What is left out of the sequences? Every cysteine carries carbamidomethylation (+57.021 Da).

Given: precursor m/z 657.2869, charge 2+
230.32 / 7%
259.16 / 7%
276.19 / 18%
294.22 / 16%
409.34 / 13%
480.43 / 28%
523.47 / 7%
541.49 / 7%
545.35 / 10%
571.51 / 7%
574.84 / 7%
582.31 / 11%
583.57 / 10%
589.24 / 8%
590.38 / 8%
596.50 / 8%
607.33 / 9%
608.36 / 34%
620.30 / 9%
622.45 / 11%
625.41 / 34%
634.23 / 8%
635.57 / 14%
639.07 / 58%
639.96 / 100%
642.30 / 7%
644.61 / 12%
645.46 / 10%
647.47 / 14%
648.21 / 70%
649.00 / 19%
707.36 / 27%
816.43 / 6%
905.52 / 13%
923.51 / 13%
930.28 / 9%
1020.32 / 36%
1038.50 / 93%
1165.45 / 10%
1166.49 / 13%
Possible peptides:
1) FQDSEVQADM[Oxidation]K (99%)
Modifications: oxidation on M10 | Theoretical neutral mass: 1312.5605 Da | Mass error: -1.0 ppm | Intensity explained: 51% | Stretches of unproven order: S4-E5, M10-K11
Peaks accounted for:
259.16 b2-NH3
276.19 b2
294.22 y2
409.34 y3
480.43 y4
574.84 y10-H2O++
589.24 b5-H2O
607.33 b5
608.36 y5
648.21 prec-H2O++
707.36 y6
816.43 b7-H2O
905.52 b8
923.51 y8
1020.32 b9
1038.50 y9
1166.49 y10

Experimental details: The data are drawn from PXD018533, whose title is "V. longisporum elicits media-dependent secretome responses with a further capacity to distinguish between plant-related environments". The sample was sourced from Verticillium longisporum. Sample details: strain: Vl43; material: culture supernatant (exoproteome); medium: simulated xylem medium; time: 4 days in test medium after 4 days pre-culture. The proteins had been digested by trypsin. The peptide ions were fragmented by CID; the mass spectrometer was LTQ Orbitrap Velos. Expect fragment mass errors of up to 0.5 m/z.